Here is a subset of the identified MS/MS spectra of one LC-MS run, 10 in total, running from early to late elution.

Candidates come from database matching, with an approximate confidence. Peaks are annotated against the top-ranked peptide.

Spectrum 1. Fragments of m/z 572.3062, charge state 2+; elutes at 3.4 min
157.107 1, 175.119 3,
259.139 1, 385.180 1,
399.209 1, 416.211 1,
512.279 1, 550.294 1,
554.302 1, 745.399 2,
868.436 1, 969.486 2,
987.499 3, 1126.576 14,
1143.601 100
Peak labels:
y1: 175.119
y6: 745.399
y8: 987.499
b3: 399.209
b7: 868.436
b8: 969.486
y1-18: 157.107
y2-17: 259.139
prec: 1143.601
Likeliest peptide: RQNPC[Carbamidomethyl]LVTR
Estimated confidence: 0.90
PTMs: carbamidomethylation on C5
Molecular formula: C46H82N18O14S
Error: -0.0 ppm
Explained intensity: 85%
Measured neutral mass: 1142.598 Da

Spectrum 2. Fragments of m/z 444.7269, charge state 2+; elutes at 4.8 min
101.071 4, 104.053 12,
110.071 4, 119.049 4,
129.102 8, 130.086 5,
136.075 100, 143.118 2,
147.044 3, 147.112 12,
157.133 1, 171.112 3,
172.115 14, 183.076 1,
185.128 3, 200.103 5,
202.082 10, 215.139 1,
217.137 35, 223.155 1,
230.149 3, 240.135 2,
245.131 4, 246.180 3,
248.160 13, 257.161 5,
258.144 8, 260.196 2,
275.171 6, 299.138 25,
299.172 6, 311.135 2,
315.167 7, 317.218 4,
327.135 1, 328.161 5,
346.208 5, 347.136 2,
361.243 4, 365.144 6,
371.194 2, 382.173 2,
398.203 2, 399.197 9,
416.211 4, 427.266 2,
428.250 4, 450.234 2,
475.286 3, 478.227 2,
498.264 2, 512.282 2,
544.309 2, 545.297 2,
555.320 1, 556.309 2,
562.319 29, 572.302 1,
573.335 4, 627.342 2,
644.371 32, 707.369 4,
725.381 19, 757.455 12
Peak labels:
y1: 147.112
y2: 248.160
y3: 361.243
y4: 475.286
y5: 562.319
y6: 725.381
b2: 327.135
y1-18: 129.102
y1-17: 130.086
y2-18: 230.149
y5-18: 544.309
y5-17: 545.297
y6-18: 707.369
a2: 299.138
SN internal: 202.082
LT internal: 215.139
SNL internal: 315.167
YSN-18 internal: 347.136
YSN internal: 365.144
SNLT internal: 416.211
YSNL internal: 478.227
imm(Y): 136.075
Likeliest peptide: YYSNLTK
Estimated confidence: 0.99
PTMs: none
Molecular formula: C41H61N9O13
Error: +0.4 ppm
Explained intensity: 54%
Measured neutral mass: 887.439 Da

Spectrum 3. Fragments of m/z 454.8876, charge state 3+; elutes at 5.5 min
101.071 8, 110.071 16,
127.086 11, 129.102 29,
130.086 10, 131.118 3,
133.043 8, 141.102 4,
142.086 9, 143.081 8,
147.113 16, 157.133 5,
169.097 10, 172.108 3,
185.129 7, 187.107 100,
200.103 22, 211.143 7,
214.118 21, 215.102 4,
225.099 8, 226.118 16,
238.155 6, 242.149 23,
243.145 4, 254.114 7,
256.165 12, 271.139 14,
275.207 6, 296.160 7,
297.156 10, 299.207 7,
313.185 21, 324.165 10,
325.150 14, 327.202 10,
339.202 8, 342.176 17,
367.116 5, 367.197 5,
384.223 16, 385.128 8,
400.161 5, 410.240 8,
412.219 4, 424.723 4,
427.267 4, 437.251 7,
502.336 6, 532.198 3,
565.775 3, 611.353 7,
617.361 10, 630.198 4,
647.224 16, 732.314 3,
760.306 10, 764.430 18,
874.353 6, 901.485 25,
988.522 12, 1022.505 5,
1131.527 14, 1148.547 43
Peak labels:
y1: 147.113
y2: 275.207
y4: 502.336
y5: 617.361
y6: 764.430
y7: 901.485
y8: 988.522
y9: 1148.547
b2: 215.102
y1-18: 129.102
y1-17: 130.086
y9-17: 1131.527
y9-18(2+): 565.775
a2: 187.107
C[Carbamidomethyl]SH-18 internal: 367.116
C[Carbamidomethyl]SH internal: 385.128
HFD internal: 400.161
C[Carbamidomethyl]SHF internal: 532.198
imm(H): 110.071
imm(C(cam)): 133.043
Likeliest peptide: DVC[Carbamidomethyl]SHFDLNKK
Estimated confidence: 0.99
PTMs: carbamidomethylation on C3
Molecular formula: C58H91N17O19S
Error: +0.9 ppm
Explained intensity: 45%
Measured neutral mass: 1361.641 Da

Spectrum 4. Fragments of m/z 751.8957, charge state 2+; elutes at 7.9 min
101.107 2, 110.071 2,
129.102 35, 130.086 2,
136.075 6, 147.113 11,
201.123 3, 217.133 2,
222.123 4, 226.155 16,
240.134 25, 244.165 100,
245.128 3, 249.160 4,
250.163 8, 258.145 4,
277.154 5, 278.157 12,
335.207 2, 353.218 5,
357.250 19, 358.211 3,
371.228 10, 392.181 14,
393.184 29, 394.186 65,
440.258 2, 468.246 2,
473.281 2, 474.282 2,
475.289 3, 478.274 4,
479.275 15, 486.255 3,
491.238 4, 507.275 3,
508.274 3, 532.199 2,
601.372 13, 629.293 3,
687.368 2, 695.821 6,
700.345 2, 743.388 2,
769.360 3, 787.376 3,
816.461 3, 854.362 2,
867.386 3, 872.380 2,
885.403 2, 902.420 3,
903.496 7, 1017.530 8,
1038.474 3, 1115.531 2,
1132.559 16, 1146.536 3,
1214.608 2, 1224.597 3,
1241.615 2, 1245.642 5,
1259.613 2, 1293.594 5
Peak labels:
y1: 147.113
y2: 244.165
y3: 357.250
y5: 601.372
y7: 816.461
y8: 903.496
y9: 1017.530
y10: 1132.559
y11: 1245.642
y12(2+): 687.368
b2: 258.145
b3: 371.228
b4: 486.255
b8: 902.420
b10: 1146.536
b11: 1259.613
y1-18: 129.102
y1-17: 130.086
y2-18: 226.155
y10-17: 1115.531
b2-18: 240.134
b3-18: 353.218
b4-18: 468.246
b7-18(2+): 392.181
b8-17: 885.403
b9-18(2+): 491.238
b11-18: 1241.615
prec-17(2+): 743.388
PF-28 internal: 217.133
PF internal: 245.128
PFL internal: 358.211
imm(K): 101.107
Likeliest peptide: EKIDNSNTPFLPK
Estimated confidence: 0.99
PTMs: none
Molecular formula: C67H107N17O22
Error: -0.5 ppm
Explained intensity: 61%
Measured neutral mass: 1501.777 Da

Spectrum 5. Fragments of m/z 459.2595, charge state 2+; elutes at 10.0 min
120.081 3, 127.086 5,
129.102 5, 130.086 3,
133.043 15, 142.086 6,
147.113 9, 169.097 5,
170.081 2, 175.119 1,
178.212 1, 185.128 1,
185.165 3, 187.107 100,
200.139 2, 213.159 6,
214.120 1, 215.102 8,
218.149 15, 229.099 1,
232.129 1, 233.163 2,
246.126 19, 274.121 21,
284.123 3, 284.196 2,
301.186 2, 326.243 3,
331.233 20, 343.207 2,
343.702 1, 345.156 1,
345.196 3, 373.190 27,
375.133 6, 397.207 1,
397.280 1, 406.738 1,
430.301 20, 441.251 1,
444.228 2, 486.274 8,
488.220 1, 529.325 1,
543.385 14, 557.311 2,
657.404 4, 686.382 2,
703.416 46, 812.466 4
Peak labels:
y1: 147.113
y2: 218.149
y3: 331.233
y4: 430.301
y5: 543.385
y6: 703.416
b2: 215.102
b3: 375.133
b4: 488.220
y1-18: 129.102
y1-17: 130.086
y2-18: 200.139
y6-17(2+): 343.702
a2: 187.107
LA internal: 185.128
IV-28 internal: 185.165
IV internal: 213.159
C[Carbamidomethyl]I-28 internal: 246.126
C[Carbamidomethyl]I internal: 274.121
VLA internal: 284.196
IVL internal: 326.243
VC[Carbamidomethyl]I internal: 373.190
IVLA internal: 397.280
C[Carbamidomethyl]IVL internal: 486.274
imm(C(cam)): 133.043
Likeliest peptide: DVC[Carbamidomethyl]IVLAK
Estimated confidence: 0.99
PTMs: carbamidomethylation on C3
Molecular formula: C40H72N10O12S
Error: -0.8 ppm
Explained intensity: 86%
Measured neutral mass: 916.504 Da

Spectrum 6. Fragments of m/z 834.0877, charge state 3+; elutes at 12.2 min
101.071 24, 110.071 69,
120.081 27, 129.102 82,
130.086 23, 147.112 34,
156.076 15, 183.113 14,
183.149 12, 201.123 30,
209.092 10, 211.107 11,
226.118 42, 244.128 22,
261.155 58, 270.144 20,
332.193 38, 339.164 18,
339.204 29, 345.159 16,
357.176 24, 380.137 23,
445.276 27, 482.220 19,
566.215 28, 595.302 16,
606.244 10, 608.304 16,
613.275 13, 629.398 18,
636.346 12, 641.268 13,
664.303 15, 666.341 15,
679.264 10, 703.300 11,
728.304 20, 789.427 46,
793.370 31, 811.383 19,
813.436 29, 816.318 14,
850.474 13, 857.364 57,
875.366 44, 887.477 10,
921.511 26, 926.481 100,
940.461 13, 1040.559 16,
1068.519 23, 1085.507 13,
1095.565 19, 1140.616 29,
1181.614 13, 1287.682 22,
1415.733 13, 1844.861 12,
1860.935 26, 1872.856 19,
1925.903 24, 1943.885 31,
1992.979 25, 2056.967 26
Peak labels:
y1: 147.112
y2: 261.155
y3: 332.193
y4: 445.276
y6: 629.398
y7: 789.427
y8: 926.481
y10: 1140.616
y11: 1287.682
y12: 1415.733
y14(2+): 813.436
b3: 357.176
b5: 641.268
b6: 728.304
b7: 875.366
b9: 1085.507
y1-18: 129.102
y1-17: 130.086
y2-17: 244.128
b2-18: 211.107
b3-18: 339.164
b6-64: 664.303
b7-18: 857.364
a2: 201.123
a5: 613.275
PLQ internal: 339.204
C[Carbamidomethyl]AL internal: 345.159
LHC[Carbamidomethyl]A internal: 482.220
imm(Q): 101.071
imm(H): 110.071
imm(F): 120.081
Likeliest peptide: EVQM[Oxidation]HSFPLQFTLHC[Carbamidomethyl]ALLANK
Estimated confidence: 0.99
PTMs: oxidation on M4 and carbamidomethylation on C15
Molecular formula: C112H174N30O31S2
Error: +0.4 ppm
Explained intensity: 61%
Measured neutral mass: 2499.241 Da

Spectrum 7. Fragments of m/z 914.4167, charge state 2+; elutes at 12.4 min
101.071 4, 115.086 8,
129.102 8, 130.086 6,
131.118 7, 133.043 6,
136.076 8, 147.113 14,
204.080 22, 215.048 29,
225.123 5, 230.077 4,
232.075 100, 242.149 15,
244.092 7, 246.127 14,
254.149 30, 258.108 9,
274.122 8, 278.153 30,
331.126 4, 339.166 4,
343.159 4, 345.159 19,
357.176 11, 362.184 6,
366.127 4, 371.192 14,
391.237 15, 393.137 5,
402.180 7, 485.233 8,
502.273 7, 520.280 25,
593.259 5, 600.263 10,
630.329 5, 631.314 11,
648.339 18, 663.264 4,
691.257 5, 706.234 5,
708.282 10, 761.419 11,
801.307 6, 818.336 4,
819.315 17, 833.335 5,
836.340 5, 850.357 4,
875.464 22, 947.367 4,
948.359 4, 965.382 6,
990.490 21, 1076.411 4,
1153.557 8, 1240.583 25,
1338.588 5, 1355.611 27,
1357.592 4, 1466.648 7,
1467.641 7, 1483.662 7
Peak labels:
y1: 147.113
y2: 278.153
y3: 391.237
y4: 520.280
y5: 648.339
y6: 761.419
y7: 875.464
y8: 990.490
y9: 1153.557
y10: 1240.583
y11: 1355.611
y12: 1483.662
b2: 232.075
b3: 345.159
y1-18: 129.102
y1-17: 130.086
y4-18: 502.273
y5-18: 630.329
y5-17: 631.314
y11-17: 1338.588
y12-17: 1466.648
a2: 204.080
DN internal: 230.077
LQ internal: 242.149
QD internal: 244.092
C[Carbamidomethyl]L-28 internal: 246.127
QE internal: 258.108
C[Carbamidomethyl]L internal: 274.122
QDS internal: 331.126
DNL internal: 343.159
LQD internal: 357.176
DSY internal: 366.127
LQE internal: 371.192
YDN internal: 393.137
C[Carbamidomethyl]LQ internal: 402.180
NLQE internal: 485.233
imm(Q): 101.071
imm(C(cam)): 133.043
imm(Y): 136.076
y12-17 iso1: 1467.641
Likeliest peptide: AC[Carbamidomethyl]LQDSYDNLQEIMK
Estimated confidence: 0.99
PTMs: carbamidomethylation on C2
Molecular formula: C76H122N20O28S2
Error: +0.5 ppm
Explained intensity: 74%
Measured neutral mass: 1826.819 Da

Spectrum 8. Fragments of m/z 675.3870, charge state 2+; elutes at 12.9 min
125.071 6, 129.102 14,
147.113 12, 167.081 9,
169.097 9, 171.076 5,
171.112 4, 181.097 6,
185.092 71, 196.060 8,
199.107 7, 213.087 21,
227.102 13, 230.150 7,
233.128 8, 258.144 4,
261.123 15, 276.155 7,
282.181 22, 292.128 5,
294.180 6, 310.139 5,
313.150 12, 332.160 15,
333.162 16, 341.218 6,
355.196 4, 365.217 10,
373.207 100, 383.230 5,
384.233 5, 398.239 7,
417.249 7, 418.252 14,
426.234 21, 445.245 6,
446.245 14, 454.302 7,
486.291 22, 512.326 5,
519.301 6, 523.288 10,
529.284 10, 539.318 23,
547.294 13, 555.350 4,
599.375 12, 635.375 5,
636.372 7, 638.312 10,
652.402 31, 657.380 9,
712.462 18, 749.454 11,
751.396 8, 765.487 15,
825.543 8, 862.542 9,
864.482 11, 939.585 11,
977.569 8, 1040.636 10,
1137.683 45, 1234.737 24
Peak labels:
y1: 147.113
y2: 276.155
y3: 373.207
y4: 486.291
y5: 599.375
y6: 712.462
y7: 825.543
y8: 939.585
y9: 1040.636
y10: 1137.683
y11: 1234.737
b2: 213.087
b3: 310.139
b6: 638.312
b7: 751.396
b8: 864.482
b9: 977.569
y1-18: 129.102
y2-18: 258.144
y3-18: 355.196
b3-18: 292.128
a2: 185.092
PT-28 internal: 171.112
PT-18 internal: 181.097
PT internal: 199.107
PE internal: 227.102
PTN internal: 313.150
NII internal: 341.218
PTNI internal: 426.234
NIII internal: 454.302
PPTNI internal: 523.288
PTNII internal: 539.318
PPTNII internal: 636.372
PTNIII internal: 652.402
Likeliest peptide: DPPTNIIIIPEK
Estimated confidence: 0.99
PTMs: none
Molecular formula: C62H104N14O19
Error: -0.6 ppm
Explained intensity: 67%
Measured neutral mass: 1348.759 Da

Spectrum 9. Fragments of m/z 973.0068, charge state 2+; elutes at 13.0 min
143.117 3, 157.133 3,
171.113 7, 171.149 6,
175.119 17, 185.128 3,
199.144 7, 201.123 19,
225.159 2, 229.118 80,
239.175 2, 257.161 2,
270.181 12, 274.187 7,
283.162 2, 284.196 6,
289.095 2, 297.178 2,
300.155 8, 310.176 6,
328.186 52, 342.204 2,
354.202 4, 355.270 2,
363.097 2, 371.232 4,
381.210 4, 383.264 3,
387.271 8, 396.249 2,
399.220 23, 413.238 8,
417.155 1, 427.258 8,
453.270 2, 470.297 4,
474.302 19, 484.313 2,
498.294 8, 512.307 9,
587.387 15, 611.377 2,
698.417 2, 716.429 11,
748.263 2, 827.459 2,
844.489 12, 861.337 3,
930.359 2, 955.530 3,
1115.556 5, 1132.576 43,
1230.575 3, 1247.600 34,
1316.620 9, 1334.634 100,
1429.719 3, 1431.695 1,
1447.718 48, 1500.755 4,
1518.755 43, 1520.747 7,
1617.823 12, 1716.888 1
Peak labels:
y1: 175.119
y2: 274.187
y3: 387.271
y4: 474.302
y5: 587.387
y6: 716.429
y7: 844.489
y9: 1132.576
y10: 1247.600
y11: 1334.634
y12: 1447.718
y13: 1518.755
y14: 1617.823
y15: 1716.888
b2: 229.118
b3: 328.186
b4: 427.258
b5: 498.294
b6: 611.377
y2-17: 257.161
y7-17: 827.459
y9-17: 1115.556
y10-17: 1230.575
y11-18: 1316.620
y12-18: 1429.719
y13-18: 1500.755
b3-18: 310.176
a2: 201.123
a5: 470.297
VA-28 internal: 143.117
AL-28 internal: 157.133
VA internal: 171.113
VV-28 internal: 171.149
AL internal: 185.128
VV internal: 199.144
VVA internal: 270.181
VAL internal: 284.196
C[Carbamidomethyl]Q internal: 289.095
SDC[Carbamidomethyl] internal: 363.097
VVAL internal: 383.264
C[Carbamidomethyl]QQ internal: 417.155
Likeliest peptide: VEVVALSDC[Carbamidomethyl]QQELSLVR
Estimated confidence: 0.99
PTMs: carbamidomethylation on C9
Molecular formula: C82H141N23O29S
Error: +0.2 ppm
Explained intensity: 87%
Measured neutral mass: 1943.999 Da

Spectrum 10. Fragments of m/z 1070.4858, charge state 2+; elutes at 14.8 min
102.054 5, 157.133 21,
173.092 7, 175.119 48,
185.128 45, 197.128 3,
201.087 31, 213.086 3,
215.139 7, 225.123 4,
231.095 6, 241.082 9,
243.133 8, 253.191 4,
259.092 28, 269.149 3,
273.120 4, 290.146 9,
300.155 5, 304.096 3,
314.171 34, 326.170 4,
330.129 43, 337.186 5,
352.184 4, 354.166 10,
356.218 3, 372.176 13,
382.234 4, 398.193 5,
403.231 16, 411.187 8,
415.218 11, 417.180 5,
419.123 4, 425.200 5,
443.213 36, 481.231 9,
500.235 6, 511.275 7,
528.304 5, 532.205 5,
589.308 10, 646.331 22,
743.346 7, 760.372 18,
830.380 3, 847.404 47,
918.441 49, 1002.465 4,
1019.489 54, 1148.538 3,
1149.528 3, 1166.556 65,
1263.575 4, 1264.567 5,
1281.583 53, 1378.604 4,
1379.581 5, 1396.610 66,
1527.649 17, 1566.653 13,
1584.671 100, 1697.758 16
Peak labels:
y1: 175.119
y2: 290.146
y3: 403.231
y4: 589.308
y5: 646.331
y6: 760.372
y7: 847.404
y8: 918.441
y9: 1019.489
y10: 1166.556
y11: 1281.583
y12: 1396.610
y13: 1527.649
y14: 1584.671
y15: 1697.758
b2: 185.128
b3: 314.171
b4: 443.213
y2-17: 273.120
y6-17: 743.346
y7-17: 830.380
y9-17: 1002.465
y10-18: 1148.538
y10-17: 1149.528
y11-18: 1263.575
y11-17: 1264.567
y12-18: 1378.604
y12-17: 1379.581
y14-18: 1566.653
b4-18: 425.200
a2: 157.133
a4: 415.218
TA internal: 173.092
AE internal: 201.087
EL-28 internal: 215.139
EL-18 internal: 225.123
EE-28 internal: 231.095
EE-18 internal: 241.082
EL internal: 243.133
EE internal: 259.092
ELG internal: 300.155
GMD internal: 304.096
AEE internal: 330.129
EEL-18 internal: 354.166
EEL internal: 372.176
LGMD internal: 417.180
GMDD internal: 419.123
imm(E): 102.054
Likeliest peptide: IAEELGMDDFTASNGWLDR
Estimated confidence: 0.99
PTMs: none
Molecular formula: C92H138N24O33S
Error: -0.4 ppm
Explained intensity: 93%
Measured neutral mass: 2138.957 Da

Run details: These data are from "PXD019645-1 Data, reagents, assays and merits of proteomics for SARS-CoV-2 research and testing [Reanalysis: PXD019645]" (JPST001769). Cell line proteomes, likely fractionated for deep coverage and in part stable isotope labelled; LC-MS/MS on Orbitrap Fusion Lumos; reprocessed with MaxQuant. Digestion: trypsin. Mass spectrometer: Orbitrap Fusion Lumos.